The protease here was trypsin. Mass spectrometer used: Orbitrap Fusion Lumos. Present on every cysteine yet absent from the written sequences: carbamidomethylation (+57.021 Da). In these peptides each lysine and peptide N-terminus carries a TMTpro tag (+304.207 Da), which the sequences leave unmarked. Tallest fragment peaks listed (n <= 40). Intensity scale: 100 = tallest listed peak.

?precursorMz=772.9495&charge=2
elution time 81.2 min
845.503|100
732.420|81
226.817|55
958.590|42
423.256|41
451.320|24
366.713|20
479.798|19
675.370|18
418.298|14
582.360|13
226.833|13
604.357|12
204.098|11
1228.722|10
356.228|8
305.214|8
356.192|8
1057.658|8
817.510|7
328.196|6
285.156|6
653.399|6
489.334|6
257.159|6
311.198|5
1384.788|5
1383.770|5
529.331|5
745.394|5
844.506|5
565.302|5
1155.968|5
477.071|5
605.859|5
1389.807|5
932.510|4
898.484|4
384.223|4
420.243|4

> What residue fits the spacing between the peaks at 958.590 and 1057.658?
The separation is 99.068, consistent with valine (V) at residue mass 99.068.

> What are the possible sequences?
{"IADQLIVGGGIAN": "99%"}

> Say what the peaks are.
{"y2": 204.098, "b1": 418.298, "b2": 489.334, "b3": 604.357, "b4": 732.420, "b5": 845.503, "b6": 958.590, "b7": 1057.658, "b10": 1228.722, "y4-H2O": 356.192, "a5": 817.510, "internal GGGI": 285.156, "whole tag": 305.214}

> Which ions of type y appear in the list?
y2.

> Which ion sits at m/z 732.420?
Peak at m/z 732.420, assigned b4: the first 4 residues (IADQ), charge 1+.

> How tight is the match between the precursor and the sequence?
From the calculated m/z, 772.9520, an error of -3.2 ppm follows.